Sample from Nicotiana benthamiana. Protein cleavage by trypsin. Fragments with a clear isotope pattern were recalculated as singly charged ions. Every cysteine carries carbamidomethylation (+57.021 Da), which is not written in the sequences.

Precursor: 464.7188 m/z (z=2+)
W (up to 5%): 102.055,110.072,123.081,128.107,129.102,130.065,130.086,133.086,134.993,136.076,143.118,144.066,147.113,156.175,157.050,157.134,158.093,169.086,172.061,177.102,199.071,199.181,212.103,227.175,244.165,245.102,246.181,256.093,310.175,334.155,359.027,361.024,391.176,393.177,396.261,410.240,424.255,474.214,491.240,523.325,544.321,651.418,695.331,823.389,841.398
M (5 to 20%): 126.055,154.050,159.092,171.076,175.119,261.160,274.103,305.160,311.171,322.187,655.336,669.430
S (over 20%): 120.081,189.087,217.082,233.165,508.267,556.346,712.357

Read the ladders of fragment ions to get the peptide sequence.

The precursor at m/z 464.7188, charge 2+, has a neutral mass of 927.423 Da.

The y ions, taken from the C-terminus, build up from water plus a proton (19.018):
y1 175.119: +156.101 = R
y2 322.187: +147.068 = F
y3 508.267: +186.080 = W
y4 655.336: +147.069 = F
y5 712.357: +57.021 = G
y6 841.398: +129.041 = E
Delta (MH+ - last y): 87.03 = S

From a start of one proton (1.007), the b ions read from the N-terminal end:
b2 217.082: +216.075 = possibly D + T, or E + S
b3 274.103: +57.021 = G

The peptide in the match is SEGFWFR, at 927.424 Da by calculation.

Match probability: 99%
Ions assigned: 175.119 -> y1 +R, 322.187 -> y2 +F, 508.267 -> y3 +W, 655.336 -> y4 +F, 712.357 -> y5 +G, 841.398 -> y6 +E, 217.082 -> b2 +SE, 274.103 -> b3 +G, 158.093 -> y1-NH3, 305.160 -> y2-NH3, 491.240 -> y3-NH3, 695.331 -> y5-NH3, 823.389 -> y6-H2O, 199.071 -> b2-H2O, 256.093 -> b3-H2O, 189.087 -> a2, 334.155 -> internal FW, 391.176 -> internal GFW, 102.055 -> imm. E, 120.081 -> imm. F, 159.092 -> imm. W